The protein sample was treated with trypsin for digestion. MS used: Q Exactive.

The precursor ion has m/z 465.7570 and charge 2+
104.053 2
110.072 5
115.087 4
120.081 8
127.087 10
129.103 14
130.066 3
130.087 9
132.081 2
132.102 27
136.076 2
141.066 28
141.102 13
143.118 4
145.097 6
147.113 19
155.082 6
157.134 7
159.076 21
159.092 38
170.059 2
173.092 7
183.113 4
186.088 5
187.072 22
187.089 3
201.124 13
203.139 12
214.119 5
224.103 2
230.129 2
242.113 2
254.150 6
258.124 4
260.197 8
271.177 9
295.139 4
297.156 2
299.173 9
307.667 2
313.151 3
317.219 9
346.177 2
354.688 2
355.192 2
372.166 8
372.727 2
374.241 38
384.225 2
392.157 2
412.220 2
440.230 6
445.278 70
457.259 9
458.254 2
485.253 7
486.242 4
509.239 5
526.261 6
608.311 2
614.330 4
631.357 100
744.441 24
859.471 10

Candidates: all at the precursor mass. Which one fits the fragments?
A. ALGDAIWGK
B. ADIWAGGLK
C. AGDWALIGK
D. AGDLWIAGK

(B)
b and y ions that find a matching peak: 2 for A, 10 for B, 3 for C and 2 for D.

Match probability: 0.99
Labelled peaks: 129.103: y1-H2O, 130.087: y1-NH3, 147.113: y1, 159.076: a2, 159.092: W immonium, 186.088: int. AGG, 187.072: b2, 230.129: int. WA-CO, 258.124: int. WA, 260.197: y2, 299.173: int. AGGL, 307.667: y6-NH3++, 317.219: y3, 372.166: int. WAGG, 372.727: y7++, 374.241: y4, 445.278: y5, 614.330: y6-NH3, 631.357: y6, 744.441: y7, 859.471: y8
Likely also present: GPSAVNVTAI [z=2] - 132.102: y1, 155.082: b2, 203.139: y2, 242.113: b3, 313.151: b4, 412.220: b5, 526.261: b6